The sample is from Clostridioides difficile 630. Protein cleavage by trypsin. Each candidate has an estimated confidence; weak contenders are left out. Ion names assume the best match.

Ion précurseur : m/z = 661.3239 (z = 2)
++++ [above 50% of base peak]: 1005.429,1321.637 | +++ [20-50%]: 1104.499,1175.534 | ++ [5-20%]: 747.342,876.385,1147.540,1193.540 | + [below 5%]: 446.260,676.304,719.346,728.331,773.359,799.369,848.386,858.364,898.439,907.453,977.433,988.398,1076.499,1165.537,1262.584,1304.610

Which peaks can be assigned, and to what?
446.260 is y4; 907.453 is y8; 1165.537 is y10; 676.304 is b5; 747.342 is b6; 876.385 is b7; 1005.429 is b8; 1104.499 is b9; 1175.534 is b10; 988.398 is b8-NH3; 719.346 is a6; 848.386 is a7; 977.433 is a8; 1076.499 is a9; 1147.540 is a10; 1321.637 is precursor

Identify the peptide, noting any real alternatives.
{"REENFAEEVAK": 0.99}

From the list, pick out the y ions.
y4, y8 and y10.

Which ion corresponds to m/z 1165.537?
You are looking at y10 at m/z 1165.537, which corresponds to the last 10 residues (EENFAEEVAK), charge 1+.